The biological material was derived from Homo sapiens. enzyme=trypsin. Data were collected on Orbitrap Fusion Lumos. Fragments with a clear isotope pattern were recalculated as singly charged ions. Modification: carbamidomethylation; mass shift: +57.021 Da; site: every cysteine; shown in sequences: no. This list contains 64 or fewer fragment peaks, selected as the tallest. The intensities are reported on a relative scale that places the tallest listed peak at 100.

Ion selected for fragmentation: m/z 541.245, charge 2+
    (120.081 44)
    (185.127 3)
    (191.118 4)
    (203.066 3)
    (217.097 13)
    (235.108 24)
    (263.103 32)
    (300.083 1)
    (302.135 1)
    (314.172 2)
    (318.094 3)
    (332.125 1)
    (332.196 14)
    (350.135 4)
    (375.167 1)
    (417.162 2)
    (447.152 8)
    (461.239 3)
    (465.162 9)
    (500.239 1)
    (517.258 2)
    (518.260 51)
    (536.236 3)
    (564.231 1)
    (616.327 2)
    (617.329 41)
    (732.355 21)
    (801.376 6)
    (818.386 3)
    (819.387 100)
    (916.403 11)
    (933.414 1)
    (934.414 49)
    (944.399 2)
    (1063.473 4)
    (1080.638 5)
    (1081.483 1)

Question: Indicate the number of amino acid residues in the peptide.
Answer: Peptide length = 9 residues.

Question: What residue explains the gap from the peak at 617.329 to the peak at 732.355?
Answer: The separation is 115.026, consistent with aspartate (D) at residue mass 115.027.

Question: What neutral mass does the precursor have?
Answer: 1080.475 Da. Working: subtract the proton mass 1.00728 from the m/z, then multiply by 2.

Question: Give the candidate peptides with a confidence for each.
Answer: FDSDVGEFR(+10) (prob. 0.99)

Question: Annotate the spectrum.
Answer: immonium F (120.081), y1 (185.127), internal-DS (203.066), a2 (235.108), b2 (263.103), internal-DSD-H2O (300.083), internal-SDV (302.135), internal-DSD (318.094), b3-H2O (332.125), y2 (332.196), b3 (350.135), internal-DSDV (417.162), b4-H2O (447.152), y3 (461.239), b4 (465.162), y4 (518.260), a5 (536.236), b5 (564.231), y5 (617.329), y6 (732.355), y7-H2O (801.376), y7 (819.387), y8-H2O (916.403), y8 (934.414), p (1081.483)

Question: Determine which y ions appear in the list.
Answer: y1, y2, y3, y4, y5, y6, y7 and y8.

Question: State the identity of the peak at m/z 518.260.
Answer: The peak at m/z 518.260 is the ion y4, which here means the last 4 residues (GEFR), charge 1+.